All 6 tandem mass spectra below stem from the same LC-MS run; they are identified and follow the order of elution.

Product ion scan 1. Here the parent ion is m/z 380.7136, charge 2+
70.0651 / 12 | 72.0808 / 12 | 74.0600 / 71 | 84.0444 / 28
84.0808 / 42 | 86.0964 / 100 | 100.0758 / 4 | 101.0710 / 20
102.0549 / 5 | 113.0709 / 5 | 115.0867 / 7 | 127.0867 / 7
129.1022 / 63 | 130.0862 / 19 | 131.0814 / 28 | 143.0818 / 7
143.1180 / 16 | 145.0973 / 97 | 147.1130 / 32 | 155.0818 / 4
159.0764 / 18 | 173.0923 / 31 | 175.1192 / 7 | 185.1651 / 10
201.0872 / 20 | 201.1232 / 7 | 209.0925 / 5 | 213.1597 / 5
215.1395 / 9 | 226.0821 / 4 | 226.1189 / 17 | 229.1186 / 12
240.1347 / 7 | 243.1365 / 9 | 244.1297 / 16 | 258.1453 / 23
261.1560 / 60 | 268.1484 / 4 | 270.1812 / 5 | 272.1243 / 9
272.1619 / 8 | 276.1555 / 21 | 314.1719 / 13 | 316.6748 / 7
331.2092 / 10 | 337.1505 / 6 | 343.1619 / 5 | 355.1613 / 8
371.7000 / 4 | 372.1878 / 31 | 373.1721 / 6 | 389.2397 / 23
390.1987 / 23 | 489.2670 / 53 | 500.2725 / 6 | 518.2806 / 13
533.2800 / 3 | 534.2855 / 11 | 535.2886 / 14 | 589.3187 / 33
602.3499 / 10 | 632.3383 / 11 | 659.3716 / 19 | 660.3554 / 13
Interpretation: TGIVENK
Posterior probability: 99%
PTMs: none | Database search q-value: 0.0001
What each peak is:
147.1130 y1 +K
261.1560 y2 +N
390.1987 y3 +E
489.2670 y4 +V
602.3499 y5 +I
659.3716 y6 +G
159.0764 b2 +TG
272.1619 b3 +I
500.2725 b5 +VE
129.1022 y1-H2O
130.0862 y1-NH3
244.1297 y2-NH3
372.1878 y3-H2O
373.1721 y3-NH3
74.0600 a1
131.0814 a2
185.1651 internal-IV-CO
201.1232 internal-VE-CO
213.1597 internal-IV
229.1186 internal-VE
270.1812 internal-GIV
343.1619 internal-VEN
72.0808 Imm-V
84.0444 Imm-E-H2O
84.0808 Imm-K-NH3
86.0964 Imm-L/I
102.0549 Imm-E
Probable co-eluting peptide: TAAELEK/2 at m/z 381.21, with b2 173.0923, y2 276.1555, y3 389.2397, y4 518.2806, y5 589.3187, y6 660.3554

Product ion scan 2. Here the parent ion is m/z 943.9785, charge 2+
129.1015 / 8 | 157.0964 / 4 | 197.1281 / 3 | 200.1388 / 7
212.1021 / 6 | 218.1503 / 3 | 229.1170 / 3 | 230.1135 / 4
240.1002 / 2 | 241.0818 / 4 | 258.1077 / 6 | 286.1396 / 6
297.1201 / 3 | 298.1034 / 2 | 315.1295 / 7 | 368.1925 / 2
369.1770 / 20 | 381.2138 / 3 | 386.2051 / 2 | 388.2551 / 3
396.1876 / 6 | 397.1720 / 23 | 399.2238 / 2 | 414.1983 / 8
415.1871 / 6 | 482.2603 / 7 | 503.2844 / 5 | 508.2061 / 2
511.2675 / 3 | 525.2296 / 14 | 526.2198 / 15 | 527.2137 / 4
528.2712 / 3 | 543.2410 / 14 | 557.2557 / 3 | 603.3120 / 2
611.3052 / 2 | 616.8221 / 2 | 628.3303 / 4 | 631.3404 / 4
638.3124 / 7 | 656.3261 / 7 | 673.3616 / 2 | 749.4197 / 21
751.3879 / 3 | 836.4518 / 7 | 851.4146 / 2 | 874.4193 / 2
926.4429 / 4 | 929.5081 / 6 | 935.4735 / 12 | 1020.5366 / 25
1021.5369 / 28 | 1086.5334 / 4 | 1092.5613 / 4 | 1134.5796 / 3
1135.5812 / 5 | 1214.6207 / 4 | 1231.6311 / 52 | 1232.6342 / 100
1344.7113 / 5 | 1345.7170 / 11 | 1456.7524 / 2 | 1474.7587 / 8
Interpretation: QEGVEIPNPSSPGITYAK
Posterior probability: 99%
PTMs: none | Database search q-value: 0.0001
What each peak is:
218.1503 y2 +AK
381.2138 y3 +Y
482.2603 y4 +T
749.4197 y7 +PGI
836.4518 y8 +S
1020.5366 y10 +PS
1134.5796 y11 +N
1231.6311 y12 +P
1344.7113 y13 +I
258.1077 b2 +QE
315.1295 b3 +G
414.1983 b4 +V
543.2410 b5 +E
656.3261 b6 +I
129.1015 y1-H2O
200.1388 y2-H2O
240.1002 b2-H2O
241.0818 b2-NH3
297.1201 b3-H2O
298.1034 b3-NH3
396.1876 b4-H2O
397.1720 b4-NH3
525.2296 b5-H2O
526.2198 b5-NH3
638.3124 b6-H2O
230.1135 a2
386.2051 a4
628.3303 a6
935.4735 p-NH3++
157.0964 internal-GV
212.1021 internal-PN
229.1170 internal-VE
286.1396 internal-EGV
369.1770 internal-PSSP
399.2238 internal-GVEI
603.3120 internal-PGITYA
1021.5369 y10 iso1

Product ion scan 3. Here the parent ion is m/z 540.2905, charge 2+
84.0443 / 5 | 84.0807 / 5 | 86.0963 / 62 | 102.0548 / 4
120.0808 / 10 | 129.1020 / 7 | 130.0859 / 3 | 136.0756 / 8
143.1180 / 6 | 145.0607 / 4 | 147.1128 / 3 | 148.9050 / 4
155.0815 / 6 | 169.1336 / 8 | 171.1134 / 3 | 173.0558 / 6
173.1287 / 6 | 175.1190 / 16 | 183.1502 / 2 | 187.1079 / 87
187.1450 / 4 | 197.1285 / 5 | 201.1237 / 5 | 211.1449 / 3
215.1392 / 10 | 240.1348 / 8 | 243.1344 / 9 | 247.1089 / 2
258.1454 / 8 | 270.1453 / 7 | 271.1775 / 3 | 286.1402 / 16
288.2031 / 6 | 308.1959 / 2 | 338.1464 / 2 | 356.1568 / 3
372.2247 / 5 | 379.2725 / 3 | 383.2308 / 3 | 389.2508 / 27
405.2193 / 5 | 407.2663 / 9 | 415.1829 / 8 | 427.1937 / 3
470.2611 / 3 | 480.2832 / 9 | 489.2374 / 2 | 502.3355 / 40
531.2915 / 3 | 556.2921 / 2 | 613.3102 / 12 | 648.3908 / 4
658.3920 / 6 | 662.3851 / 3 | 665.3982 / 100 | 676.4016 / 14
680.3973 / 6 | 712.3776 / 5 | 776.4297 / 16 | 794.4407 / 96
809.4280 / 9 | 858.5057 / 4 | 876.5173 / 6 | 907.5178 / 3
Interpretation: DGLEYITLR
Posterior probability: 99%
PTMs: none | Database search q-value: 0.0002
What each peak is:
175.1190 y1 +R
288.2031 y2 +L
389.2508 y3 +T
502.3355 y4 +I
665.3982 y5 +Y
794.4407 y6 +E
907.5178 y7 +L
173.0558 b2 +DG
286.1402 b3 +L
415.1829 b4 +E
271.1775 y2-NH3
372.2247 y3-NH3
776.4297 y6-H2O
145.0607 a2
258.1454 a3
143.1180 internal-GL-CO
171.1134 internal-GL
187.1450 internal-IT-CO
197.1285 internal-IT-H2O
215.1392 internal-IT
243.1344 internal-LE
84.0443 Imm-E-H2O
86.0963 Imm-L/I
102.0548 Imm-E
136.0756 Imm-Y

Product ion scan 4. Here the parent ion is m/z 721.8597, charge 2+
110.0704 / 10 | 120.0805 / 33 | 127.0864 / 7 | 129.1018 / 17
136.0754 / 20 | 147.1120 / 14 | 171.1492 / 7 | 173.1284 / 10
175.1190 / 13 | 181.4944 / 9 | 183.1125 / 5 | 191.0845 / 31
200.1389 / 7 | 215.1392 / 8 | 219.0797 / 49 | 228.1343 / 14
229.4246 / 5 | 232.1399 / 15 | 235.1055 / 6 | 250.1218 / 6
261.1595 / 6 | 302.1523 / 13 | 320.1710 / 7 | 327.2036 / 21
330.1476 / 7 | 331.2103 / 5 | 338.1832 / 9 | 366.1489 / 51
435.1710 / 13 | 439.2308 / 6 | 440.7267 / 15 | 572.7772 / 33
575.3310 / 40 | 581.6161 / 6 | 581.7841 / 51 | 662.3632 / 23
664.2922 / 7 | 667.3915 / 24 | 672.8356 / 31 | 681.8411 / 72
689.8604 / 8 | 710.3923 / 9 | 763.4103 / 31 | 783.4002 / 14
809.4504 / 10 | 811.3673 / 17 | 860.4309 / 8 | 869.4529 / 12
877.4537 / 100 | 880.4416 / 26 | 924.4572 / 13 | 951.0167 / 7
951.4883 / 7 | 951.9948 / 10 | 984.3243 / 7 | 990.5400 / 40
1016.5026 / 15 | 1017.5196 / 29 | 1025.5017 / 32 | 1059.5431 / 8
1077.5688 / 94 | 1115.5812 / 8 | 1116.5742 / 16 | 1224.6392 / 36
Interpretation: M[Oxidation]AFSINTSPFVGR
Posterior probability: 99%
PTMs: oxidation on M1 | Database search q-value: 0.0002
What each peak is:
175.1190 y1 +R
232.1399 y2 +G
331.2103 y3 +V
575.3310 y5 +PF
662.3632 y6 +S
763.4103 y7 +T
877.4537 y8 +N
439.2308 y8++
990.5400 y9 +I
1077.5688 y10 +S
1224.6392 y11 +F
219.0797 b2 +M[Oxidation]A
366.1489 b3 +F
860.4309 y8-NH3
302.1523 b3-CH4SO
435.1710 b4-H2O
191.0845 a2
689.8604 p-CH4SO++
200.1389 internal-IN-CO
228.1343 internal-IN
120.0805 Imm-F

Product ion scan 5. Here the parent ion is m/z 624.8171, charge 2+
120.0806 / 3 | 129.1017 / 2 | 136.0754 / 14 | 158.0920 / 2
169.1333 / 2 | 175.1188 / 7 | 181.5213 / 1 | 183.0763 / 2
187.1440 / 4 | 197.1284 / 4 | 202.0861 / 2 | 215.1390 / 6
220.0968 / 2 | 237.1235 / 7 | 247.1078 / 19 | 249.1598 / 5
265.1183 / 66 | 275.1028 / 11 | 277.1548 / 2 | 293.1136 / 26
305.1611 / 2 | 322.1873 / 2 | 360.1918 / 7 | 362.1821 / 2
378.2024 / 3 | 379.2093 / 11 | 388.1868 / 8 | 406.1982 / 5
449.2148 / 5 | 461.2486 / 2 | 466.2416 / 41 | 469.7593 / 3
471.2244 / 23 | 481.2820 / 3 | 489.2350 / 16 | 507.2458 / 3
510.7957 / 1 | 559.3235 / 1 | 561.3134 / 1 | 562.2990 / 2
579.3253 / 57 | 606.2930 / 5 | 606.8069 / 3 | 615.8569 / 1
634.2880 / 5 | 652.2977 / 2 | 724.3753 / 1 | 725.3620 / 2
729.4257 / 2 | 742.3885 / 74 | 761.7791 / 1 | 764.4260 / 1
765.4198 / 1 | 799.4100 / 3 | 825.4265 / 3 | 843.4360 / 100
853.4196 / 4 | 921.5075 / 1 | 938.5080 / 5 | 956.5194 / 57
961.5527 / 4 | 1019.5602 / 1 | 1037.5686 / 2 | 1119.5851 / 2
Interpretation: EYLTYLSGFR
Posterior probability: 99%
PTMs: none | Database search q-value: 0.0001
What each peak is:
175.1188 y1 +R
322.1873 y2 +F
379.2093 y3 +G
466.2416 y4 +S
579.3253 y5 +L
742.3885 y6 +Y
843.4360 y7 +T
956.5194 y8 +L
1119.5851 y9 +Y
293.1136 b2 +EY
406.1982 b3 +L
507.2458 b4 +T
158.0920 y1-NH3
305.1611 y2-NH3
362.1821 y3-NH3
449.2148 y4-NH3
561.3134 y5-H2O
562.2990 y5-NH3
724.3753 y6-H2O
725.3620 y6-NH3
825.4265 y7-H2O
938.5080 y8-H2O
469.7593 y8-H2O++
275.1028 b2-H2O
388.1868 b3-H2O
489.2350 b4-H2O
652.2977 b5-H2O
265.1183 a2
378.2024 a3
187.1440 internal-LT-CO
197.1284 internal-LT-H2O
215.1390 internal-LT
249.1598 internal-YL-CO
277.1548 internal-YL
120.0806 Imm-F
136.0754 Imm-Y

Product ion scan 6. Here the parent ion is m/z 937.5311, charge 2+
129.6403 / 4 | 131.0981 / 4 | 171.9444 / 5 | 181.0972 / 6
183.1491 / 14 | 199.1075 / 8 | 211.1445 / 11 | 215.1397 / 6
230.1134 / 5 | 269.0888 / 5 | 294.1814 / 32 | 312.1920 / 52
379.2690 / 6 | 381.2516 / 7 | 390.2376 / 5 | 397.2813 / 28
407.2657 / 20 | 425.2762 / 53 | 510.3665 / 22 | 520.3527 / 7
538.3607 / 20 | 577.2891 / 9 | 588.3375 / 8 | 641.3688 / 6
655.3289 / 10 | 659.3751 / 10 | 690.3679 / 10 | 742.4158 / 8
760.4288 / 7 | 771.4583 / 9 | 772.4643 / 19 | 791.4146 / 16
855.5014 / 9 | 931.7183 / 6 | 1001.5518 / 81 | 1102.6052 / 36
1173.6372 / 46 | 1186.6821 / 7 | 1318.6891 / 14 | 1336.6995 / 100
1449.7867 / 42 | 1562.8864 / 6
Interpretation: LPTIIYATPITLDDLSK
Posterior probability: 99%
PTMs: none | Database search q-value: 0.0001
What each peak is:
577.2891 y5
690.3679 y6 +L
791.4146 y7 +T
1001.5518 y9 +PI
1102.6052 y10 +T
1173.6372 y11 +A
1336.6995 y12 +Y
1449.7867 y13 +I
211.1445 b2 +LP
312.1920 b3 +T
425.2762 b4 +I
538.3607 b5 +I
772.4643 b7 +YA
1318.6891 y12-H2O
294.1814 b3-H2O
407.2657 b4-H2O
520.3527 b5-H2O
855.5014 b8-H2O
183.1491 a2
397.2813 a4
510.3665 a5
181.0972 internal-PT-H2O
199.1075 internal-PT
215.1397 internal-TI
390.2376 internal-IIY
588.3375 internal-PTIIY
655.3289 internal-PITLDD
659.3751 internal-PTIIYA

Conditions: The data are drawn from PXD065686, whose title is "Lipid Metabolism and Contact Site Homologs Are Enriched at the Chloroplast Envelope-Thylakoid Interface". Sample source (organism): Lathyrus oleraceus. Proteolytic enzyme: trypsin. Tandem mass spectra were obtained on Orbitrap Eclipse.